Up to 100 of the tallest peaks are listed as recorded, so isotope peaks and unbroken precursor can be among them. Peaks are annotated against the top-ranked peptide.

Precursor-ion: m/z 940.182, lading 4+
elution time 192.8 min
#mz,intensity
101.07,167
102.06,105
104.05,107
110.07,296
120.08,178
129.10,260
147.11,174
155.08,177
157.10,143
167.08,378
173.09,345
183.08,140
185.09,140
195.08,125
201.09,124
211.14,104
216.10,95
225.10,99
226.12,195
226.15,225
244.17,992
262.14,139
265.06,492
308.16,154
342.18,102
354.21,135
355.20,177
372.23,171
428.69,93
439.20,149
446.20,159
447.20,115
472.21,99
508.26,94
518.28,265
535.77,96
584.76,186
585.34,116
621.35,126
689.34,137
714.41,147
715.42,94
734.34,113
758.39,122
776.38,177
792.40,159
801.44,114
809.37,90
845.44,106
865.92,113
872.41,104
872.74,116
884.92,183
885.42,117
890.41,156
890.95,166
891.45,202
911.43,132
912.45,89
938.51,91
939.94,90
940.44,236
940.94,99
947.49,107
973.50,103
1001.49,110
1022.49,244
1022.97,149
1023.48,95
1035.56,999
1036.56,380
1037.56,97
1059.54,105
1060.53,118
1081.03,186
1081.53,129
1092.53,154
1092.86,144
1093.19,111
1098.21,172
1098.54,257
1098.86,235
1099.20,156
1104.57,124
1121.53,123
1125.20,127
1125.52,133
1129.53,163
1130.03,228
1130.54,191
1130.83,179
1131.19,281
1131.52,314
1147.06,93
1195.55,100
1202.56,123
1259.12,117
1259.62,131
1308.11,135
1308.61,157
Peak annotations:
147.11 y_1 +K
244.17 y_2 +P
372.23 y_3 +Q
585.34 y_5 +NV
938.51 y_8 +PQQ
1035.56 y_9 +P
518.28 y_9^2
1202.56 y_10 +S[Phospho]
734.34 y_12^2 +HQ
884.92 y_15^2 +SLT
1022.49 y_17^2 +FQ
1195.55 y_20^2 +MSQ
1308.11 y_22^2 +PQ
872.41 y_22^3
201.09 b_2 +EA
129.10 y_1-18
226.15 y_2-18
354.21 y_3-18
355.20 y_3-17
1104.57 y_10-98
973.50 y_17-98^2
1121.53 y_19-17^2
1259.12 y_22-98^2
183.08 b_2-18
102.06 a_1
173.09 a_2
157.10 SP-28 internal
167.08 SP-18 internal
185.09 SP internal
211.14 PL internal
216.10 SQ internal
225.10 HS internal
226.12 PQ internal
265.06 PS[Phospho] internal
101.07 imm Q
104.05 imm M
110.07 imm H
120.08 imm F
885.42 y_15^2 M+1
1036.56 y_9 M+1
1037.56 y_9 M+2
1259.62 y_22-98^2 M+1
1308.61 y_22^2 M+1
ID: EAPS[Phospho]PLMIHSPQMSQFQSLTHQS[Phospho]PPQQNVQPK
Assignment confidence: leaning, 80%
Alternatives: EAPSPLMIHS[Phospho]PQMSQFQSLTHQS[Phospho]PPQQNVQPK - doubtful, 15%
The doubt is over which residue is modified.
Organism: Homo sapiens; Observed mass: 3756.699 Da

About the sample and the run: organism=Homo sapiens. Experimental condition: health: multiple myeloma; strain: AMO-1; extract: phosphopeptide enrichment (Fe3+-IMAC). Peptides were produced with trypsin as the protease. The mass spectrometer used was Q Exactive Plus, with HCD as the fragmentation method.